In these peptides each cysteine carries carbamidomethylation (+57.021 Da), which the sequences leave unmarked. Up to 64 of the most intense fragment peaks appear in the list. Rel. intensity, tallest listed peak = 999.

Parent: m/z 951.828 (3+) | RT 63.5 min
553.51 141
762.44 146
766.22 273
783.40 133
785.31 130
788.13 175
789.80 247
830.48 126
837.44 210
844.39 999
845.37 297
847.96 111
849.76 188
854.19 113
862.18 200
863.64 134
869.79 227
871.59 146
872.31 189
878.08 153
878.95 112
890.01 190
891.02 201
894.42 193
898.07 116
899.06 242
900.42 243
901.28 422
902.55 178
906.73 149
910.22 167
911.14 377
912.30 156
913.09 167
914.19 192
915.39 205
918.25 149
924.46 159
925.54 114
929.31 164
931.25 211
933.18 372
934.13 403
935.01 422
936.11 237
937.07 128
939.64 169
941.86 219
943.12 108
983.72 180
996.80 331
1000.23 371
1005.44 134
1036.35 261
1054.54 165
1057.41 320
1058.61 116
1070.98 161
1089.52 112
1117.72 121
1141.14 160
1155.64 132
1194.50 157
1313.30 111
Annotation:
844.39 y8+
1057.41 y11+ +GGV
900.42 y21++
1070.98 y26++
1054.54 b12+
899.06 b22++
1005.44 b25++ +GGV
837.44 b9-H2O+
894.42 b10-H2O+
1000.23 y10+ or y24++
845.37 y8+ iso1
Match: VTVTQLAAAGAAGGPSGGTTGAGGVPSADVSLR
Chance of being right: 0.90
Could also be: none found
PTMs: none
Molecular formula: C119H201N37O44
Monoisotopic mass: 2852.4628 Da
Intensity explained: 25%
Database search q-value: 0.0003
Residues whose order the peaks leave open: V1-A7, A8-A12, G13-A22, G23-V25, P26-R33

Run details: Protease: trypsin. Fragmented by CID. Fragment tolerance: 0.5 m/z.